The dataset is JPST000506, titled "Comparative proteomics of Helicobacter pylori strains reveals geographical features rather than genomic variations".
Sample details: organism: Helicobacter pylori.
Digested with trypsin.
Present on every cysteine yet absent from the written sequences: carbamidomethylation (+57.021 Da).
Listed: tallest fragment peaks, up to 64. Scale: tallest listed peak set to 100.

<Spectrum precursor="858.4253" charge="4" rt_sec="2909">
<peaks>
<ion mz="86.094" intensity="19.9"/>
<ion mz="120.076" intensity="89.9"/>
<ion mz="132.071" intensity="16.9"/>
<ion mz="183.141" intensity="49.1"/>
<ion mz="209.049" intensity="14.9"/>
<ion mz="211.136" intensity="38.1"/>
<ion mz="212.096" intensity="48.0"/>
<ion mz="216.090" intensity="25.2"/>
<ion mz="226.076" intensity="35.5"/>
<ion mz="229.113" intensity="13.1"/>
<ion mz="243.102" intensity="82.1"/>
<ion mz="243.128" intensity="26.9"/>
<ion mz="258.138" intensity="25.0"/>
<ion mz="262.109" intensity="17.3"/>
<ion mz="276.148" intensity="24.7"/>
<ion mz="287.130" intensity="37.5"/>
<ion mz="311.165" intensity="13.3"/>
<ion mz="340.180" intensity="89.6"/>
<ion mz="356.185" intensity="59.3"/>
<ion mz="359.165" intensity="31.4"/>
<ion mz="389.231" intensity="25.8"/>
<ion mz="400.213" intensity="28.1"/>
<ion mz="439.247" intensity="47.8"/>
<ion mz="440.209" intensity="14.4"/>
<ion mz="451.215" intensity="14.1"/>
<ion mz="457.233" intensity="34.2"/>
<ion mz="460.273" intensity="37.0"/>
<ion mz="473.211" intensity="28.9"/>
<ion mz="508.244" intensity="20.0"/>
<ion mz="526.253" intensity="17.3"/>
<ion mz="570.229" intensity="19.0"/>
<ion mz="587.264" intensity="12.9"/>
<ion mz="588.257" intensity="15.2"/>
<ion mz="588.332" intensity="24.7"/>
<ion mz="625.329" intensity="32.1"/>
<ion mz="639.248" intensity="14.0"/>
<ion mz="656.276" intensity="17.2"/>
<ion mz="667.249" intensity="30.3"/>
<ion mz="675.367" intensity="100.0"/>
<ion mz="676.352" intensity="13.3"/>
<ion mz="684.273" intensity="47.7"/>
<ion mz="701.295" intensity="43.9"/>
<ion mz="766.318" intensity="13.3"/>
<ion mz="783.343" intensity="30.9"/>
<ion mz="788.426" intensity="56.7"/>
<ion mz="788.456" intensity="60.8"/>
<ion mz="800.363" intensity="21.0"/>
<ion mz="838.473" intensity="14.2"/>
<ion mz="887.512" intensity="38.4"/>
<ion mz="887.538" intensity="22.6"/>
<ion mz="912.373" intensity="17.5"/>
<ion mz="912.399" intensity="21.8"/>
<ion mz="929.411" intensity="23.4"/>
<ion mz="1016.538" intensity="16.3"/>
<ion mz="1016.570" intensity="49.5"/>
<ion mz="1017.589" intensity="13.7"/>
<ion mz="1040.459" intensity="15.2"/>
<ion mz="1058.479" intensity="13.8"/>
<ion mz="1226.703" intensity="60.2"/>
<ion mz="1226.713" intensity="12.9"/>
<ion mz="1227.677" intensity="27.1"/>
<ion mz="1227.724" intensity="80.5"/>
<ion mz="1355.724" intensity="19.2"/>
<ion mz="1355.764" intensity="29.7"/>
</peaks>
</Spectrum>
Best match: NQLTSVGDEGGFAPNFNNNVEPLEVISQAIEK
P(correct): 0.90
Modifications: none | Molecular formula: C149H232N40O53 | Precursor error: +0.9 ppm | Backbone bonds with an ion: 10 of 31 | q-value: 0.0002 | Taxon: Helicobacter pylori
Explained peaks:
460.273 → y4
588.332 → y5
675.367 → y6
788.456 → y7
887.512 → y8
1016.570 → y9
1226.703 → y11
1355.724 → y12
457.233 → b4
1058.479 → b11
440.209 → b4-NH3
526.253 → b5-H2O
625.329 → b6-H2O
1040.459 → b11-H2O
473.211 → internal PNFN
701.295 → internal PNFNNN
86.094 → immonium L/I